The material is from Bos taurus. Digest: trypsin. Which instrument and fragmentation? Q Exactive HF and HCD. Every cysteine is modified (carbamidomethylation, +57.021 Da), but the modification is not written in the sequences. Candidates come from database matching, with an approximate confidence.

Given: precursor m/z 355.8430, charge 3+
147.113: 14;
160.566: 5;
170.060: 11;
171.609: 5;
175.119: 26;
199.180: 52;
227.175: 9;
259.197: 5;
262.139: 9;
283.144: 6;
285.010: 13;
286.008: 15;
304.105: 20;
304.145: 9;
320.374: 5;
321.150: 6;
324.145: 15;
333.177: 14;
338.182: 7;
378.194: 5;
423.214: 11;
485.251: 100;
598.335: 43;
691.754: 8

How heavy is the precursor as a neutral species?
Take the m/z, subtract 1.00728, multiply what remains by 3, and you get 1064.507 Da.

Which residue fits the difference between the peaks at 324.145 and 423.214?
The match is valine (V): gap 99.069, residue mass 99.068.

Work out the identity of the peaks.
147.113 -> y1 +K, 262.139 -> y2 +D, 333.177 -> y3 +A, 324.145 -> b2 +WH, 423.214 -> b3 +V

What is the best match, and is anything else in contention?
WHVFYADK
Match probability: 0.99